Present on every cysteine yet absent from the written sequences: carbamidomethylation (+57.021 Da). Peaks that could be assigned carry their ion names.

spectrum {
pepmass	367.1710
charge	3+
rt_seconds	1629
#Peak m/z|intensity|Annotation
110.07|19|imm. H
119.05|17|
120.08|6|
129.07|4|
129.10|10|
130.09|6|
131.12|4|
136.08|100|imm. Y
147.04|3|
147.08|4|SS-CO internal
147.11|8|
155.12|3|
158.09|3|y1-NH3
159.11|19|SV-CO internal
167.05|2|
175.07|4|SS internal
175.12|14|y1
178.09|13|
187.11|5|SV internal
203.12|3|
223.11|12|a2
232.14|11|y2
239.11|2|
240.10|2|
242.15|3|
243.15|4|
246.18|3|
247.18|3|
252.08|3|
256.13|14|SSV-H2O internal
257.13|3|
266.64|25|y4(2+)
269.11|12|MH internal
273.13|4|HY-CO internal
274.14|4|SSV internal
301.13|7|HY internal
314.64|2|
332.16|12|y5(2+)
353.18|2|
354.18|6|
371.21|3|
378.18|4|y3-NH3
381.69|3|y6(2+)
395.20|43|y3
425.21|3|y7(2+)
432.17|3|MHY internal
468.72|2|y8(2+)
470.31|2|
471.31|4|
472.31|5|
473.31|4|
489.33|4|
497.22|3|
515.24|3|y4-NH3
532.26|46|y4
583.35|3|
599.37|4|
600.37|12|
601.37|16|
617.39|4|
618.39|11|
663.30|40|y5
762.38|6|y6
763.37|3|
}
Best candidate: YSSVMHYGR
Certainty: 0.99
Also possible: n/a
PTMs: none | Elemental formula: C48H70N14O14S | Monoisotopic mass: 1098.4917 Da | Error: -0.4 ppm | Explained intensity: 69%

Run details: Organism of origin: Homo sapiens. Fragmentation technique: HCD.